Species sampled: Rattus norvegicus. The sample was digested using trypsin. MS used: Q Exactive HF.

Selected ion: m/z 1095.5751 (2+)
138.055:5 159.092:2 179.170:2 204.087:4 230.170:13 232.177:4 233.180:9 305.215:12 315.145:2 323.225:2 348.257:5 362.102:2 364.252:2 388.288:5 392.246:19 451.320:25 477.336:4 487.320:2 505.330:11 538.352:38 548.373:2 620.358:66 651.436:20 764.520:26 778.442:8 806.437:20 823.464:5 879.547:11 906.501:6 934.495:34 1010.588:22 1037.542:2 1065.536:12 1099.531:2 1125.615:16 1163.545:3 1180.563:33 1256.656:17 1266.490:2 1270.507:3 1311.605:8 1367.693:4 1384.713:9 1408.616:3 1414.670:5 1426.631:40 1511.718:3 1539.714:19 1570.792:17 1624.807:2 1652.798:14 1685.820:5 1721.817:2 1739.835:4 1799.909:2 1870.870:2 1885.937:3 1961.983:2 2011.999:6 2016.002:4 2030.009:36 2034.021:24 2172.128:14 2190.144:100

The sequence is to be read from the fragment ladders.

Taking the precursor at m/z 1095.5751 with its charge of 2+, we get a neutral mass of 2189.136 Da.

y series read C-terminus first; origin at water plus a proton (19.018):
y1 451.320: +432.302 = K(+304.21)
y2 538.352: +87.032 = S
y3 651.436: +113.084 = L/I
y4 764.520: +113.084 = L/I
y5 879.547: +115.027 = D
y6 1010.588: +131.041 = M
y7 1125.615: +115.027 = D
y8 1256.656: +131.041 = M
y9 1384.713: +128.057 = Q
y10 1570.792: +186.079 = W
y11 1685.820: +115.028 = D
Remaining mass between the last y ion and MH+: 504.32 = perhaps L/I + S, or T + V, after taking off the terminal +304.21 (order unknown)

Start at 1.007 (a proton) and follow the b series from the N-terminus:
b1 392.246: +391.239 = S with the terminal +304.21
b2 505.330: +113.084 = L/I
b3 620.358: +115.028 = D
b4 806.437: +186.079 = W
b5 934.495: +128.058 = Q
b6 1065.536: +131.041 = M
b7 1180.563: +115.027 = D
b8 1311.605: +131.042 = M
b9 1426.631: +115.026 = D
b10 1539.714: +113.083 = L/I
b11 1652.798: +113.084 = L/I
b12 1739.835: +87.037 = S
From the last b ion to the whole peptide (MH+ - H2O): 432.30 = K(+304.21)

The matched sequence, (tmtpro)-SLDWQMDMDLLSK(tmtpro), has a theoretical mass of 2189.136 Da. The mass differences alone cannot distinguish L from I.

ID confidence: 0.99
Labelled peaks:
- precursor+, 2190.144
- b3+, 620.358
- b9+, 1426.631
- y2+, 538.352
- b5+, 934.495
- b7+, 1180.563
- y4+, 764.520
- y1+, 451.320
- y6+, 1010.588
- y3+, 651.436
- b4+, 806.437
- b1+, 392.246
- b10+, 1539.714
- y8+, 1256.656
- y10+, 1570.792
- y7+, 1125.615
- b11+, 1652.798
- b6+, 1065.536
- intact tag, 305.215
- y5+, 879.547
- b2+, 505.330
- y9+, 1384.713
- a4+, 778.442
- b8+, 1311.605
- a5+, 906.501
- y11+, 1685.820
- b12+, 1739.835
- y9-NH3+, 1367.693
- a2+, 477.336
- a10+, 1511.718
- b9-H2O+, 1408.616
- b7-NH3+, 1163.545
- b12-H2O+, 1721.817
- a1+, 364.252
- b2-H2O+, 487.320
- Imm-W, 159.092
- internal-WQ, 315.145
- internal-DMD, 362.102
- a6+, 1037.542
- a11+, 1624.807